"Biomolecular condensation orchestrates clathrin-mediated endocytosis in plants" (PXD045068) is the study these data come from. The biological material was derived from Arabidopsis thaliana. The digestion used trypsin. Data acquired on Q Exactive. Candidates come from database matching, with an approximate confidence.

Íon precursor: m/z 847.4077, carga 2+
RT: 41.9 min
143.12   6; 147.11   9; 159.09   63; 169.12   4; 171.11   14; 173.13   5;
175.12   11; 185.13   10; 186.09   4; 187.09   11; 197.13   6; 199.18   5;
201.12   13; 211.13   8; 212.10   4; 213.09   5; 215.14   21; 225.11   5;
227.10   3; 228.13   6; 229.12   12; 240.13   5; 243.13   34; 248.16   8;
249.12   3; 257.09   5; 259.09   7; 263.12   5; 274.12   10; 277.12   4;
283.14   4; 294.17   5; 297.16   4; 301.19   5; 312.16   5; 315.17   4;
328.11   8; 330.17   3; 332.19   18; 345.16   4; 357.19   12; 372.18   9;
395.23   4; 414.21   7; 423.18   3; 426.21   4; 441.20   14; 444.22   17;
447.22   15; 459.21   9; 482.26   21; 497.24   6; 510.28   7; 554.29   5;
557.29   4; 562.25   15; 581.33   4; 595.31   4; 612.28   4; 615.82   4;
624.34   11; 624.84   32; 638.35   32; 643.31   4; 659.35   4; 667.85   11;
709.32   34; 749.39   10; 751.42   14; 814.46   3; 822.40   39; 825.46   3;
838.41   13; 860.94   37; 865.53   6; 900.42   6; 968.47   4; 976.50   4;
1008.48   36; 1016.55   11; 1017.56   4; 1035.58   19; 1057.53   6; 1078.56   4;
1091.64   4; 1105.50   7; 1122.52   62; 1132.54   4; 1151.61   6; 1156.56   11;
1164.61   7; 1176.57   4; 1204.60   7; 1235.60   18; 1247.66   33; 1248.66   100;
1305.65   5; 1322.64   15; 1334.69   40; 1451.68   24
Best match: IEESINWLFDDGGAK [99%]
PTMs: none
Molecular formula: C76H112N18O26
Monoisotopic mass: 1692.7995 Da
Bonds covered: 11 of 14
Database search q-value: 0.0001
Neutral mass: 1692.801 Da
What each peak is:
147.11,y1+
332.19,y4+
447.22,y5+
562.25,y6+
709.32,y7+
822.40,y8+
1008.48,y9+
1122.52,y10+
1235.60,y11+
1322.64,y12+
1451.68,y13+
243.13,b2+
372.18,b3+
459.21,b4+
201.12,y2-NH3+
315.17,y4-NH3+
1105.50,y10-NH3+
441.20,b4-H2O+
554.29,b5-H2O+
968.47,b8-NH3+
215.14,a2+
838.41,precursor-H2O++
186.09,internal GGA
414.21,internal INW
159.09,immonium W